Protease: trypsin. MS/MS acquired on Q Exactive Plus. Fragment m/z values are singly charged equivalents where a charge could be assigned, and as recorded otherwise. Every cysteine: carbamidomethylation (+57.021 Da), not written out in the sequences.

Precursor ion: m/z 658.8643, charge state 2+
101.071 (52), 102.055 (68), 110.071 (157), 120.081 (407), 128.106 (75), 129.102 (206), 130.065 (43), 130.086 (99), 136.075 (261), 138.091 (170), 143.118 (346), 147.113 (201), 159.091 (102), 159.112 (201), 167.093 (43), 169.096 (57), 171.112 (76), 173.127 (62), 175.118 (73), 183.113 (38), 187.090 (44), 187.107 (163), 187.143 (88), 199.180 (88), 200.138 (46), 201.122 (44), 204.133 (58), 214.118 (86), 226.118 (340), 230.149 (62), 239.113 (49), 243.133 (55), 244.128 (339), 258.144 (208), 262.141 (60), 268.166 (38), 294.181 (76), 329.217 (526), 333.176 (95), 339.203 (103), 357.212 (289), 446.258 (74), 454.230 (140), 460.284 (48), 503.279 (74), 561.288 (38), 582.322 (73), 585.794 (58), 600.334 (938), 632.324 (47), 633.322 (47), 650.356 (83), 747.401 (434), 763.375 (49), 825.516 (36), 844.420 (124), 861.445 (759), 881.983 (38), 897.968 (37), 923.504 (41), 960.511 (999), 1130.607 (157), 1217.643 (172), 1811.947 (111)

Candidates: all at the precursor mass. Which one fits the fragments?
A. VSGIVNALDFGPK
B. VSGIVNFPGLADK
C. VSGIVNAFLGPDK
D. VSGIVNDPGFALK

B
Number of matched b and y ions: 9 for A, 14 for B, 10 for C and 9 for D.

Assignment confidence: 99%
Matched peaks: y1 at 147.113, y2 at 262.141, y3 at 333.176, y4 at 446.258, y5 at 503.279, y6 at 600.334, y7 at 747.401, y8 at 861.445, y9 at 960.511, y11 at 1130.607, y12 at 1217.643, b2 at 187.107, b3 at 244.128, b4 at 357.212, y1-H2O at 129.102, y1-NH3 at 130.086, y6-H2O at 582.322, y8-NH3 at 844.420, b2-H2O at 169.096, b3-H2O at 226.118, b4-H2O at 339.203, a2 at 159.112, a4 at 329.217, precursor-NH3(2+) at 650.356, internal GI-CO at 143.118, internal GI at 171.112, internal VN at 214.118, internal SGI at 258.144, internal PGL at 268.166, internal PGLAD at 454.230, Imm-F at 120.081